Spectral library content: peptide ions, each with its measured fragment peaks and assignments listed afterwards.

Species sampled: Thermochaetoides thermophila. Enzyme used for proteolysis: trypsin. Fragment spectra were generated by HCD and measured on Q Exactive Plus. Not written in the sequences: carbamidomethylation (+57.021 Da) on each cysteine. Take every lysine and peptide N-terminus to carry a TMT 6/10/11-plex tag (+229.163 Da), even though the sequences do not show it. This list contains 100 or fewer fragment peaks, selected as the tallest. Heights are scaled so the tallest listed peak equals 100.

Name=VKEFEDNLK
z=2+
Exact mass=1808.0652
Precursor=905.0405
peak	m/z	rel_int	label
1	100.559	22
2	100.563	11
3	100.615	20
4	100.619	10
5	100.671	10
6	100.675	5
7	155.126	3
8	156.123	3
9	157.132	3
10	158.136	9
11	159.133	6
12	173.469	40
13	175.119	3
14	175.156	3
15	176.159	10
16	183.549	4
17	183.660	4
18	183.772	3
19	188.159	5
20	226.381	3
21	226.393	3
22	230.169	100	intact tag
23	248.180	15
24	301.243	13	a1
25	329.237	18	b1
26	376.275	51	y1
27	396.984	3
28	444.300	4
29	489.359	15	y2
30	569.345	3
31	586.373	6	y3-NH3
32	603.401	69	y3
33	603.841	15	b6++
34	658.502	4	a2
35	660.864	3	b7++
36	661.364	7
37	686.494	21	b2
38	703.409	3
39	717.411	3
40	718.427	19	y4
41	740.924	20	y8++
42	750.422	4
43	787.544	6	a3
44	790.459	4
45	803.444	3
46	815.538	28	b3
47	817.967	4
48	818.470	5
49	825.974	7
50	826.473	26
51	841.731	3
52	847.469	10	y5
53	852.932	5
54	878.450	4
55	882.531	5
56	884.486	3
57	885.602	11
58	896.034	21	parent-H2O++
59	896.532	38	parent-NH3++
60	923.557	6
61	924.565	6
62	934.611	4	a4
63	962.607	10	b4
64	994.540	15	y6
65	1048.547	3
66	1049.548	6
67	1051.564	3
68	1063.658	5	a5
69	1091.646	14	b5
70	1105.572	3	y7-H2O
71	1108.664	4
72	1123.580	17	y7
73	1163.587	3
74	1205.688	3
75	1206.673	75	b6
76	1223.713	3
77	1248.679	4
78	1276.677	6
79	1292.720	3	a7
80	1294.701	3
81	1320.714	19	b7
82	1321.981	3
83	1323.708	5
84	1324.714	6
85	1405.808	10	a8
86	1433.804	16	b8
87	1435.787	5
88	1451.811	8
89	1453.842	3
90	1480.835	16	y8
91	1492.830	4
92	1493.804	3
93	1494.820	5
94	1551.786	4
95	1579.901	17
96	1632.942	4
97	1633.917	14
98	1637.927	6
99	1650.944	27
100	1651.943	92
Match probability: 0.99